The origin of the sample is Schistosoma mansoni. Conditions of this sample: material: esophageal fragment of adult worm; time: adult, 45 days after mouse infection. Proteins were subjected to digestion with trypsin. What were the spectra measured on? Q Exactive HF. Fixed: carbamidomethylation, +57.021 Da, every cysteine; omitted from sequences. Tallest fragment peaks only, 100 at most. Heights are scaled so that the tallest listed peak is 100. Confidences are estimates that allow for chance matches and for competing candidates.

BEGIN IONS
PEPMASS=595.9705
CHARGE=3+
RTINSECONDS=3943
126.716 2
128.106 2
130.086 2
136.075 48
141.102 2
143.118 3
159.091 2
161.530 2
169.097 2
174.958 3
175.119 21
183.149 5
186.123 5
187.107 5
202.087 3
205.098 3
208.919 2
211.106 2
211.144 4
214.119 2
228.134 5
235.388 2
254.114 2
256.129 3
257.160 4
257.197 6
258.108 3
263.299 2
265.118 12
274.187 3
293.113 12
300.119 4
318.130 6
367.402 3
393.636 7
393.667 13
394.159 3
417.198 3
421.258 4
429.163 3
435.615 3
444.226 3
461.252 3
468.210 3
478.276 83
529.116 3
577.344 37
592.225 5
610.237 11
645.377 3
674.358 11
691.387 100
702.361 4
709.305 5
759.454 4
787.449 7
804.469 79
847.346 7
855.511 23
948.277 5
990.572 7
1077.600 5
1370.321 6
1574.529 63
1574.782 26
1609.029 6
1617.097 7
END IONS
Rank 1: YETTDVSSVINVGFVR
P(correct): 99%
Mods: none
Chemical formula: C79H124N20O27
Error: -2.7 ppm
Explained intensity: 67%
Cleavages seen: 12 of 15
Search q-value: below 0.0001
Species: Schistosoma mansoni
Observed mass: 1784.890 Da
Peak labels: 175.12: y1 +R; 274.19: y2 +V; 421.26: y3 +F; 478.28: y4 +G; 577.34: y5 +V; 691.39: y6 +N; 804.47: y7 +I; 990.57: y9 +SV; 1077.60: y10 +S; 293.11: b2 +YE; 394.16: b3 +T; 610.24: b5 +TD; 709.31: b6 +V; 257.16: y2-NH3; 461.25: y4-NH3; 674.36: y6-NH3; 787.45: y7-NH3; 592.23: b5-H2O; 265.12: a2; 169.10: int(VS-H2O); 186.12: int(NV-CO); 187.11: int(VS); 205.10: int(GF); 214.12: int(NV); 228.13: int(IN); 300.12: int(TTD-H2O); 318.13: int(TTD); 417.20: int(TTDV); 136.08: immonium Y